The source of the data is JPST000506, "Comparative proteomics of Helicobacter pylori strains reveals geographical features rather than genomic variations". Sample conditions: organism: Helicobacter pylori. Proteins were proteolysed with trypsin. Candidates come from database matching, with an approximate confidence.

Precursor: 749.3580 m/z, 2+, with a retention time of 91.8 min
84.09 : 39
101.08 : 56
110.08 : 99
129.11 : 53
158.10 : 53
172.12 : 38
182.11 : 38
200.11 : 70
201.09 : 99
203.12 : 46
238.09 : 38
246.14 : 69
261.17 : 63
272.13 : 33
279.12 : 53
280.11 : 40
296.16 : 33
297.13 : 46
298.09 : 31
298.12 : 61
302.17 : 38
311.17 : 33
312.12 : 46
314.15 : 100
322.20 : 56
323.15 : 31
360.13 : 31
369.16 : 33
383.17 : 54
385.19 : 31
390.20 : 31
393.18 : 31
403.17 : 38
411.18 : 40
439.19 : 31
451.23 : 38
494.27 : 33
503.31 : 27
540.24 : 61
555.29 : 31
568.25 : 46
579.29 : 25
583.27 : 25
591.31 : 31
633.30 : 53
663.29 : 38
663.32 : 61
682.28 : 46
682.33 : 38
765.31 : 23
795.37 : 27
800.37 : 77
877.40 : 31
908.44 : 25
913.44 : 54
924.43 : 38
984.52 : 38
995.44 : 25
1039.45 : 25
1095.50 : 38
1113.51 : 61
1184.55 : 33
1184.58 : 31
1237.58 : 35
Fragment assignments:
y3 +ENK: 390.20
y5 +C(cam)L: 663.32
y6 +H: 800.37
y10: 1184.58
b3 +NAQ: 314.15
b4 +A: 385.19
b9: 995.44
b11 +LE: 1237.58
b6-NH3: 568.25
Leading candidate: NAQAEALHC(cam)LENK
Confidence: fairly confident, 90%
Precursor mass error: -1.8 ppm
Matched intensity: 16%
Backbone bonds with an ion: 7 of 12
Observed mass: 1496.701 Da
Order not shown by the fragments: N1-Q3, E5-L7, N12-K13